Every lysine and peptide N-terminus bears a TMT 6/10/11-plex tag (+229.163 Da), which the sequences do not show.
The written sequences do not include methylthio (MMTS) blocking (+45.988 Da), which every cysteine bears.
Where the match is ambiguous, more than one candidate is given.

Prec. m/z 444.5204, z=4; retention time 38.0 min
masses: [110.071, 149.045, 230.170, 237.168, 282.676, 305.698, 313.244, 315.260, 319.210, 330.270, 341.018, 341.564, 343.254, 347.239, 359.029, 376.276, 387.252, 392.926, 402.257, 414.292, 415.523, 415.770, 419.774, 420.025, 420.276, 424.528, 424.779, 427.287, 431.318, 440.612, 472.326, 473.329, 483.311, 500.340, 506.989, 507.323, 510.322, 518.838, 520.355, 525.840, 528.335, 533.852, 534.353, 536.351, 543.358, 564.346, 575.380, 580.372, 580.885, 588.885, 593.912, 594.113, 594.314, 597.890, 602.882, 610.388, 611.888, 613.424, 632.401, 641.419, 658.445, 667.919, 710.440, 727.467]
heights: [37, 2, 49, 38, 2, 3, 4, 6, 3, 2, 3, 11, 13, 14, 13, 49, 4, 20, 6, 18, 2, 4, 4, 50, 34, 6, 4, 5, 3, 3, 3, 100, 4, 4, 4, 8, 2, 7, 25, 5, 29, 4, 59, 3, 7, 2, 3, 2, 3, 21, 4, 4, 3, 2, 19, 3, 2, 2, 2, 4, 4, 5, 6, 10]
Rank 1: LANLS[Phospho]KHPK
Confidence: near certain, 99%
Modified residues: phosphorylation on S5; Formula: C69[13C]12H139N17[15N]3O21P; Matched intensity: 70%; Backbone bonds with an ion: 7 of 8; Species: Mus musculus; Measured neutral mass: 1774.052 Da; Order taken from the database: S5-K6
Fragment ions:
110.07: H immonium
230.17: whole tag
237.17: y2++
305.70: y3++
315.26: a1+
343.25: b1+
376.28: y1+
414.29: b2+
420.03: parent-H3PO4++++
420.28: parent-H3PO4++++ iso1
473.33: y2+
500.34: a3+
510.32: b3-H2O+
518.84: y5-H3PO4++
528.34: b3+
534.35: b6-H3PO4++
575.38: y6-H3PO4++
602.88: b7-H3PO4++
610.39: y3+
613.42: a4+
632.40: y7-H3PO4++
641.42: b4+
667.92: y8-H3PO4++
710.44: b5-H3PO4+

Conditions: Organism: Mus musculus. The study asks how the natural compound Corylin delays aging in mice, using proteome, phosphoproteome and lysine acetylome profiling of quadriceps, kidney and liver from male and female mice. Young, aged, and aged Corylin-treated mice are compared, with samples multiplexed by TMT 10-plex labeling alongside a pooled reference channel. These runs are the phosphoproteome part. Sample details: strain: C57BL/6J; material: quadriceps muscle; extract: TiO2 phosphopeptide enrichment (acetyl-lysine flow-through); sex: male; mixed groups: young, aged, aged + Corylin, pooled reference. Proteolysis: trypsin. Note that the instrument was Orbitrap Fusion Lumos.